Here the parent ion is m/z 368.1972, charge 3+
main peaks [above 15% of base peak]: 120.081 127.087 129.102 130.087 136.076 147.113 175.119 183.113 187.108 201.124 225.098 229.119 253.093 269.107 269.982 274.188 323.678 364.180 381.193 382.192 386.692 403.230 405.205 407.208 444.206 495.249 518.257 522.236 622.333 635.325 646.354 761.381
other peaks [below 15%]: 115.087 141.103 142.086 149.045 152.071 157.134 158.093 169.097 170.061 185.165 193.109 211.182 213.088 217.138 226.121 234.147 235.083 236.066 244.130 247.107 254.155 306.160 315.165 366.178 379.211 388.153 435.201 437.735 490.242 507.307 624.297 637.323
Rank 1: IDLDKDEVR
How sure: 99%
Mods: none; Molecular formula: C46H79N13O18; Error: +2.9 ppm; Intensity explained: 34%; Cleavages seen: 8 of 8; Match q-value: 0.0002; Protein match: phosphoinositide 5-phosphatase (A0A8R2HQL2); Taxon: Bombyx mori; Measured neutral mass: 1101.570 Da; Stretches of unproven order: none
Ions assigned: 201.124 a2, 175.119 y1, 761.381 y6, 518.257 y4, 274.188 y2, 646.354 y5, 323.678 y5++, 495.249 y8++, 403.230 y3, 229.119 b2, 381.193 y6++, 158.093 y1-NH3, 437.735 y7++, 315.165 y5-NH3++

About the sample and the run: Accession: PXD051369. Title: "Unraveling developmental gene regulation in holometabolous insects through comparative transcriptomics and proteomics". Organism of origin: Bombyx mori. Conditions of this sample: material: whole animal; time: egg, freshly laid (white); stage: egg. Protease used: trypsin. Setup: Orbitrap Exploris 480, HCD.